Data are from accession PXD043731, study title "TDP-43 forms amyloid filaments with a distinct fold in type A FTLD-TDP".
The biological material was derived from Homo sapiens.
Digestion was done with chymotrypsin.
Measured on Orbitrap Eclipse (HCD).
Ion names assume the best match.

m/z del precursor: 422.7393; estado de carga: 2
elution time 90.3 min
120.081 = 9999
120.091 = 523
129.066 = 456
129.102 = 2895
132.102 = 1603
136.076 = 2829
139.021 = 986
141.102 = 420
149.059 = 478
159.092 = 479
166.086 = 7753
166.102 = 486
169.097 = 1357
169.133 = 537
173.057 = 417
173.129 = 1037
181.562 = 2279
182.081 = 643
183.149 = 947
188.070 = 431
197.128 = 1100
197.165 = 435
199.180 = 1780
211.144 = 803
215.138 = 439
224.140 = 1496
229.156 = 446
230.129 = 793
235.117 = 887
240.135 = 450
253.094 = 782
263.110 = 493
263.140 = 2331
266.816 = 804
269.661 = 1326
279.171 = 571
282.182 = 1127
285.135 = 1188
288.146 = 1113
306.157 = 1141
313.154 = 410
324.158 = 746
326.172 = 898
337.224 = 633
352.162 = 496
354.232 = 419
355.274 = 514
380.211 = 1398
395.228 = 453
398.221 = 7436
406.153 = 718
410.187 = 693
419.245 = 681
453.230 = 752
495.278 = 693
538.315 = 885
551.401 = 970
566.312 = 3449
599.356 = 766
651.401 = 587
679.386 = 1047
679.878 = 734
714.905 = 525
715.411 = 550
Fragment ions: 166.09 y1 +F; 279.17 y2 +L; 285.14 b2 +HF; 398.22 b3 +I; 495.28 b4 +P; 566.31 b5 +A; 679.39 b6 +L; 380.21 b3-18; 538.32 a5; 651.40 a6; 141.10 internal PA-28; 169.10 internal PA; 183.15 internal IP-28; 211.14 internal IP; 282.18 internal IPA; 120.08 immonium F
Best hit: HFIPALF, probability 0.45 or LFHPALF, probability 0.45
Precursor neutral mass: 843.464 Da